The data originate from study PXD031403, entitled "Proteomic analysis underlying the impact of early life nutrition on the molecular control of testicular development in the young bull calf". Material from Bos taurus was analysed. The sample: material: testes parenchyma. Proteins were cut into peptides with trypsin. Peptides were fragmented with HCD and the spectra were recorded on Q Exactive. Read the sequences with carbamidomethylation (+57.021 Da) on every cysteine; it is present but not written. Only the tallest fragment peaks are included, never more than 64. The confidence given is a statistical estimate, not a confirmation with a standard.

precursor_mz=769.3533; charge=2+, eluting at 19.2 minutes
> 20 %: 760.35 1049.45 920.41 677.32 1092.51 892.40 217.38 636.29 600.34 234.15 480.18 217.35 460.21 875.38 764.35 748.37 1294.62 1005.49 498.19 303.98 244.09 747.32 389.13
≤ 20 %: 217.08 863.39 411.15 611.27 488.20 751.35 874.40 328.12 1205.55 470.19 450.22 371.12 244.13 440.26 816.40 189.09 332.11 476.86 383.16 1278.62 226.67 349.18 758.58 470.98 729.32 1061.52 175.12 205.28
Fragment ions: 234.15 y(2), 244.09 b(2), 328.12 b(3)-NH3, 349.18 y(3), 450.22 y(4), 636.29 y(6), 747.32 y(7)-NH3, 760.35 prec-H2O^2, 764.35 y(7), 874.40 y(8)-H2O, 875.38 y(8)-NH3, 892.40 y(8), 1005.49 y(9), 1092.51 y(10), 1294.62 y(12)
Ranking:
* QDTTSIQQGETDSK | very high, 99%
Monoisotopic mass: 1536.6904 Da; Backbone bonds with an ion: 9 of 13; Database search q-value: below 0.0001; Organism: Bos taurus; Order not shown by the fragments: Q1-D2, G9-E10, S13-K14
Likely interfering peptide: SEDGVEGDAGETQSR, 2+, precursor 768.82. Ions: 175.12 y(1), 217.08 b(2), 332.11 b(3), 389.13 b(4), 488.20 b(5), 748.37 y(7), 863.39 y(8), 1049.45 y(10), 1205.55 y(12)